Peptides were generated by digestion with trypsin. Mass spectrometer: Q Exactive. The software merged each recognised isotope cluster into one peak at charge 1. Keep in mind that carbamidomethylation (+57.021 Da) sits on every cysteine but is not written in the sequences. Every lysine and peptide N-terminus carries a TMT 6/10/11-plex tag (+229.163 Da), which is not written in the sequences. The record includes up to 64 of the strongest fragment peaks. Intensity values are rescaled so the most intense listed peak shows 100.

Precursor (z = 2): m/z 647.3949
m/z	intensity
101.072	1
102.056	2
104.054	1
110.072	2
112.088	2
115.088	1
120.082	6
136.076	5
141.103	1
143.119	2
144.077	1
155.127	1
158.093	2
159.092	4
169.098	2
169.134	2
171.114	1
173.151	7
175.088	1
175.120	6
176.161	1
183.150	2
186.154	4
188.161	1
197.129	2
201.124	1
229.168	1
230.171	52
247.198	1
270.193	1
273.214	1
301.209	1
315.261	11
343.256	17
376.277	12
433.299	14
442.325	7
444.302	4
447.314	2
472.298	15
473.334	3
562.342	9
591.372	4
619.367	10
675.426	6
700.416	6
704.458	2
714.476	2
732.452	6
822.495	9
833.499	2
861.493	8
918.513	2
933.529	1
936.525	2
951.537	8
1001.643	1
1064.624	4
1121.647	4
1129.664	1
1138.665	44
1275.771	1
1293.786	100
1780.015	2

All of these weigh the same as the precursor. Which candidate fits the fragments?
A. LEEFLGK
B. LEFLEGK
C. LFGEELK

LEFLEGK, candidate B.

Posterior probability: 0.99
Annotation: 102.06 = E immonium, 120.08 = F immonium, 230.17 = whole tag, 315.26 = a1, 343.26 = b1, 376.28 = y1, 433.30 = y2, 444.30 = a2, 472.30 = b2, 562.34 = y3, 591.37 = a3, 619.37 = b3, 675.43 = y4, 704.46 = a4, 732.45 = b4, 822.50 = y5, 833.50 = a5, 861.49 = b5, 918.51 = b6, 933.53 = y6-H2O, 951.54 = y6, 1293.79 = p